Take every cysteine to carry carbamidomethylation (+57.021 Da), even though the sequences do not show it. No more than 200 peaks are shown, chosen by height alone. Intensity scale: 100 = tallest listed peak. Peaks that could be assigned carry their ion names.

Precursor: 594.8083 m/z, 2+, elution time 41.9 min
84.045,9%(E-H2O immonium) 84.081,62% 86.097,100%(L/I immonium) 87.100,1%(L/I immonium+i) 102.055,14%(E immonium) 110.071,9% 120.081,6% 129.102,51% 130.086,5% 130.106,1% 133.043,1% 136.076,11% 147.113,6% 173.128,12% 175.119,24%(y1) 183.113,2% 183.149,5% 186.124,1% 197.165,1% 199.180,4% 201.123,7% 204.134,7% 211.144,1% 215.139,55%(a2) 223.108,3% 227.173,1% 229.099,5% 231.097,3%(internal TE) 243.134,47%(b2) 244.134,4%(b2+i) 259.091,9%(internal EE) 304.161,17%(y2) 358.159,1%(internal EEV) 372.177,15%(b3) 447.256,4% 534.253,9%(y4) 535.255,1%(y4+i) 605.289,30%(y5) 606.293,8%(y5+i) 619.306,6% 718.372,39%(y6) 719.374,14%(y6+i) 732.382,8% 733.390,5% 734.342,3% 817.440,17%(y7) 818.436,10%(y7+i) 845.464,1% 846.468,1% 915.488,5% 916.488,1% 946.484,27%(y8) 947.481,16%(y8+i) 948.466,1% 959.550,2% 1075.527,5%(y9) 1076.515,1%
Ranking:
1) LEEVLATEER, very strong, 99%
Calculated monoisotopic mass: 1187.6034 Da
Error: -1.1 ppm
Bonds covered: 8 of 9
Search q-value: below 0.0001
Measured neutral mass: 1187.602 Da

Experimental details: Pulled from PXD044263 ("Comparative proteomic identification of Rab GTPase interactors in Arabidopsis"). Sample organism: Arabidopsis thaliana. Experimental condition: strain: Col-0; material: roots; treatment: naphthyl acetic acid; dose: 5 µM; time: 3 days after treatment (17 days growth); medium: 0.3x Murashige and Skoog, 1% sucrose, liquid; extract: anti-GFP co-immunoprecipitation of crosslinked microsomes. Enzyme: trypsin. MS instrument: Q Exactive.